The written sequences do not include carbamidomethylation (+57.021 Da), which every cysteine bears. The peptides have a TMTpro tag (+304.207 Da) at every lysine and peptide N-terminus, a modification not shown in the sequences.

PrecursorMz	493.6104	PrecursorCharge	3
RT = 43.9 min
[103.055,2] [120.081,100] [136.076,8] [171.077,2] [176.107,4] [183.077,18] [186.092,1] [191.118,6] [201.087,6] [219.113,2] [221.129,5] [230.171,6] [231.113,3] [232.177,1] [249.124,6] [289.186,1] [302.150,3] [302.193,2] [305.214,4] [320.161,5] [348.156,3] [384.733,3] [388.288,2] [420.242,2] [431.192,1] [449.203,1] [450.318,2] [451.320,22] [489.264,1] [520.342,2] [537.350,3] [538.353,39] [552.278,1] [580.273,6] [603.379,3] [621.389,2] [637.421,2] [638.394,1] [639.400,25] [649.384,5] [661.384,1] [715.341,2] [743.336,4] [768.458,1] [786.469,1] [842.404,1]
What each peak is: 451.320 -> y1, 538.353 -> y2, 637.421 -> y3, 420.242 -> b1, 580.273 -> b2, 743.336 -> b3, 842.404 -> b4, 520.342 -> y2-H2O, 552.278 -> a2, 715.341 -> a3, 136.076 -> imm Y, 305.214 -> intact tag
Candidate peptides:
- DCYVVSK (0.99)
Modifications: only the fixed ones
Error: -0.2 ppm
Intensity explained: 29%
Cleavages seen: 6 of 6
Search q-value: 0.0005
Observed mass: 1477.809 Da

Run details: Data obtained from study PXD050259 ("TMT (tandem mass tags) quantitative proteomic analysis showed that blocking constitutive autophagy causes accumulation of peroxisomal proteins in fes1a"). Species of origin: Arabidopsis thaliana. Sample conditions: material: seedlings; medium: MS solid medium. Proteins were cut into peptides with trypsin. The instrument was Q Exactive HF, and the fragmentation method was HCD.